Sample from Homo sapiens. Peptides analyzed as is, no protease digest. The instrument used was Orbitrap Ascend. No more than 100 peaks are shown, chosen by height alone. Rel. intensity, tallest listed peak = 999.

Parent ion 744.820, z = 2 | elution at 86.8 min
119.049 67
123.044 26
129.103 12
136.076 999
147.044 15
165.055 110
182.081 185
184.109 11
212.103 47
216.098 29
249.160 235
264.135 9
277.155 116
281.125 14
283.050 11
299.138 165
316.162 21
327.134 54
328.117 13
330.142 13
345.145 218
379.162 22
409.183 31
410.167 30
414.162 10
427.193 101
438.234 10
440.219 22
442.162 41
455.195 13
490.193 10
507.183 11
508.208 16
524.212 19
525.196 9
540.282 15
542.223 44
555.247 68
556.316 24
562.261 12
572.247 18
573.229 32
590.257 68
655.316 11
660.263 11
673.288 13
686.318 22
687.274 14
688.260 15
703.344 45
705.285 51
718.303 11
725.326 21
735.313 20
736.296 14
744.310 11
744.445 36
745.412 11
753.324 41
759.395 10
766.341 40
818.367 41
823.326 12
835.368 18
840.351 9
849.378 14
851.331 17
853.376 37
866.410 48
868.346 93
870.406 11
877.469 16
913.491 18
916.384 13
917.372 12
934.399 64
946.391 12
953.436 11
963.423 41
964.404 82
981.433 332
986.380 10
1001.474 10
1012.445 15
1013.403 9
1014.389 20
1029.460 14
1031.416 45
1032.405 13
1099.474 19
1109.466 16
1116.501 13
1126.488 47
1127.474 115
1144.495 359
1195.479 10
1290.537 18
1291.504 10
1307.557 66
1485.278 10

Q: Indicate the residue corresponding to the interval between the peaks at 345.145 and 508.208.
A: Here the gap is 163.063, a match for tyrosine (Y) with its residue mass of 163.063.

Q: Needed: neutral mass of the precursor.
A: A neutral mass of 1487.625 Da follows from (m/z − 1.00728) × 2.

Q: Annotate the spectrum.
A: y1 at 182.081, y2 at 345.145, y3 at 508.208, y7 at 934.399, b2 at 277.155, b3 at 440.219, b4 at 555.247, b6 at 766.341, b7 at 853.376, b8 at 981.433, b9 at 1144.495, b10 at 1307.557, y2-H2O at 327.134, y5-H2O at 705.285, y7-H2O at 916.384, y7-NH3 at 917.372, y8-H2O at 1031.416, y8-NH3 at 1032.405, b7-H2O at 835.368, b8-H2O at 963.423, b8-NH3 at 964.404, b9-H2O at 1126.488, b9-NH3 at 1127.474, b10-NH3 at 1290.537, a2 at 249.160, a8 at 953.436, a9 at 1116.501, internal-PN-CO at 184.109, internal-PN at 212.103, internal-SQ at 216.098, internal-NSQ at 330.142, internal-SQY at 379.162, internal-DPNS at 414.162, internal-PNSQ at 427.193, internal-YYD at 442.162, internal-QYY at 455.195, internal-YDPN at 490.193, internal-SQYY at 542.223, internal-PNSQY at 590.257, internal-PNSQYY at 753.324, imm. Y at 136.076

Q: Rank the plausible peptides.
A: LYYDPNSQYYY [0.99]

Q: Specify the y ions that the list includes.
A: y1, y2, y3 and y7.

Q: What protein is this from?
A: RNA-binding protein 5 (RBM5, P52756), residues 478 to 488; the same sequence is also encoded elsewhere (other genes: 1).